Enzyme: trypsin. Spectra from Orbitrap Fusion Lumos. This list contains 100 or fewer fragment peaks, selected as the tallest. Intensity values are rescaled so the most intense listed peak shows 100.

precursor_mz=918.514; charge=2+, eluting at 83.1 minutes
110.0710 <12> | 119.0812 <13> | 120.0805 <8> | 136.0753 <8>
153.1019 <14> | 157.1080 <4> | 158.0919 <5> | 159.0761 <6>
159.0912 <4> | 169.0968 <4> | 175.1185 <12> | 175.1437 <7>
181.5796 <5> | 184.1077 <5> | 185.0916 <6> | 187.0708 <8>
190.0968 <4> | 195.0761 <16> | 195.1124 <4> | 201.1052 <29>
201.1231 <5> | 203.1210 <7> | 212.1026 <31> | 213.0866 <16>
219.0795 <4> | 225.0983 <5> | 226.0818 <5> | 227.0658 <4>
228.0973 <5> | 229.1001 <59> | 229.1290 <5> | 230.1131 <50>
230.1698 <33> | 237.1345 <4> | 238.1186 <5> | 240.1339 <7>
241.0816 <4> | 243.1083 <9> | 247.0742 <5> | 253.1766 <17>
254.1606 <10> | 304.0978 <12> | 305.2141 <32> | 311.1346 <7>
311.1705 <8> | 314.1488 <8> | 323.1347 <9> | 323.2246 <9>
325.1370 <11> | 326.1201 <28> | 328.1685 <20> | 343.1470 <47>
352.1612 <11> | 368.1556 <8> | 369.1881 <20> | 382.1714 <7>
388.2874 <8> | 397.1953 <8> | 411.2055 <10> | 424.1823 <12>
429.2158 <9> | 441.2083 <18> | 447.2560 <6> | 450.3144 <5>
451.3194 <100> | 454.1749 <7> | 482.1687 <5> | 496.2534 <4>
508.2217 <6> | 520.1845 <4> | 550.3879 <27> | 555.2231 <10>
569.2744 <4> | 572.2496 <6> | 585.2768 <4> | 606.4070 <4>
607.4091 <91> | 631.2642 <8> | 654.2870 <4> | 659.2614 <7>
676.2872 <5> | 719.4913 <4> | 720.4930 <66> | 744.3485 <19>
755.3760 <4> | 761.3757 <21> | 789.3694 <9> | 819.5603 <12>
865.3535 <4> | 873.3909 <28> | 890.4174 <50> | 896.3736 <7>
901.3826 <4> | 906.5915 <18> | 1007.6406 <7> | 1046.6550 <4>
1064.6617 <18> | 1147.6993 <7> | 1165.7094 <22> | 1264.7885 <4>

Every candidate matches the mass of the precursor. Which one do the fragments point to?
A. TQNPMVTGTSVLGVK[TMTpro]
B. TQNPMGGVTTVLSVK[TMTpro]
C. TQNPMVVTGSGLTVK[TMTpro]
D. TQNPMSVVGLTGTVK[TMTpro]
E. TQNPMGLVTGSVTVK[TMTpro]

(A)
The matched b and y ions number 13 for A, 6 for B, 7 for C, 6 for D and 6 for E.

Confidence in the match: 0.98
Peak assignments: 451.32 y1, 550.39 y2, 607.41 y3, 720.49 y4, 819.56 y5, 906.59 y6, 1007.64 y7, 1064.66 y8, 1165.71 y9, 1264.79 y10, 230.11 b2, 441.21 b4, 572.25 b5, 1046.66 y8-H2O, 1147.70 y9-H2O, 212.10 b2-H2O, 213.09 b2-NH3, 424.18 b4-NH3, 555.22 b5-NH3, 654.29 b6-NH3, 328.17 int. PMV, 429.22 int. PMVT, 305.21 intact tag